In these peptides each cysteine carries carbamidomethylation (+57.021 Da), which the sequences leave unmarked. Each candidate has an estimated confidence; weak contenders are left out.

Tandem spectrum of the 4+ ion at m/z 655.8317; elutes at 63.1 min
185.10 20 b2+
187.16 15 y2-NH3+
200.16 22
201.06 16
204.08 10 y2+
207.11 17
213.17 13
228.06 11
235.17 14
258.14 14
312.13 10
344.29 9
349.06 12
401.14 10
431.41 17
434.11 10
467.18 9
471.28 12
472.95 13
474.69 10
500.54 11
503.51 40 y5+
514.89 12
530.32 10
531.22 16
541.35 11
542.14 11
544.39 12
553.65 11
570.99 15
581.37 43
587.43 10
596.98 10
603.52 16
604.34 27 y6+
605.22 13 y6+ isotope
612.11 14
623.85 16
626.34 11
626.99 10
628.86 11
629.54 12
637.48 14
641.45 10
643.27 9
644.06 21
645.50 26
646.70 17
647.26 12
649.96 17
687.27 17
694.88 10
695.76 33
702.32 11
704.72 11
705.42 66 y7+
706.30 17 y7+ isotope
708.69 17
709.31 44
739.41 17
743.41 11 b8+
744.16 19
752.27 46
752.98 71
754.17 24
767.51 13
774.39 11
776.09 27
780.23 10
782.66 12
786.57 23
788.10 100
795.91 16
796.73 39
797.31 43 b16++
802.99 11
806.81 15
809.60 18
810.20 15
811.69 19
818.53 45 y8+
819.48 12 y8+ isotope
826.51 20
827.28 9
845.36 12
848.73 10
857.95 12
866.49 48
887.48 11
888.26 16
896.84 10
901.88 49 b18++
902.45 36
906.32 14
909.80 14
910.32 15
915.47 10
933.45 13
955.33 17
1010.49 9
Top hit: ALGAADLMEHHSGSQSPLLTTGELGK [99%]
Modified residues: none | Backbone bonds with an ion: 8 of 25 | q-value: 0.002 | Protein's organism: Mus musculus | Residues whose order the peaks leave open: A1-L2, G3-M8, E9-S16, P17-L18, G22-L24, G25-K26

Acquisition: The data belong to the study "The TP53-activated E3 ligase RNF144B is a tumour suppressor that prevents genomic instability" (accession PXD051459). The sample was obtained from Mus musculus. Sample conditions: material: oncogene-expressing (E1A, HRas G12V) mouse embryonic fibroblasts; genotype: control shRNA (Renilla); medium: DMEM with 10% FBS. The peptides result from digestion with trypsin. These are HCD spectra acquired on Orbitrap Eclipse. Fragments were measured at unit resolution, so match them within 0.5 m/z.